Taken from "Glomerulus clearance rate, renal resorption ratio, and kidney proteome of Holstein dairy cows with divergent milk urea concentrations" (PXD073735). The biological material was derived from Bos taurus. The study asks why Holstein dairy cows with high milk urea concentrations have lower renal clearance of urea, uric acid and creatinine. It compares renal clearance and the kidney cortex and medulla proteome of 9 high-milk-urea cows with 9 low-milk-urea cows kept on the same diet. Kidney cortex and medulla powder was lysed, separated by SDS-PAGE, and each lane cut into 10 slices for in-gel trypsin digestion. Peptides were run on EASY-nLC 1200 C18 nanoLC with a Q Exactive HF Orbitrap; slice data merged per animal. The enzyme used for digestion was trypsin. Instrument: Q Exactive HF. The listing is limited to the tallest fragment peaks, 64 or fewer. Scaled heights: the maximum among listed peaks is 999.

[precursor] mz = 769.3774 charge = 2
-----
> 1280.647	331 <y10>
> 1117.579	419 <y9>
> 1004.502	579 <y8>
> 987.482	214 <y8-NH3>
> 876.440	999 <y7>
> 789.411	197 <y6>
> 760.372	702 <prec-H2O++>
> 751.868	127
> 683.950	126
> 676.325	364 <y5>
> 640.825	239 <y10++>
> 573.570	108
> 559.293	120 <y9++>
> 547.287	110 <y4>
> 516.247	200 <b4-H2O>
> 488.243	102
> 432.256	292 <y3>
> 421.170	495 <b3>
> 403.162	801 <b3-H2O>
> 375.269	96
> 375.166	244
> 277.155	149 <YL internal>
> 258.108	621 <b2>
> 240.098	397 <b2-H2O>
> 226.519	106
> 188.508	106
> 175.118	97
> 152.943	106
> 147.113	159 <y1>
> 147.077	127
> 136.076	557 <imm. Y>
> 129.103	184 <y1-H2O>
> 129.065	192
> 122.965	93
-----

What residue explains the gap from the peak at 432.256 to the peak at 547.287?
The difference is 115.031, which corresponds to aspartate (D), residue mass 115.027.

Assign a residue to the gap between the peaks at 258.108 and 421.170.
Measured gap 163.062 versus residue mass 163.063: a match to tyrosine (Y).

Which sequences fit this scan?
EQYLQSIEDREK
ID confidence: 99%

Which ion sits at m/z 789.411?
The signal at m/z 789.411 corresponds to y6, namely the last 6 residues (IEDREK), charge 1+.

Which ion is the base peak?
The peak at m/z 876.440 is y7: the last 7 residues (SIEDREK), charge 1+.

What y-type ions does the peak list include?
y1, y3, y4, y5, y6, y7, y8, y9 and y10.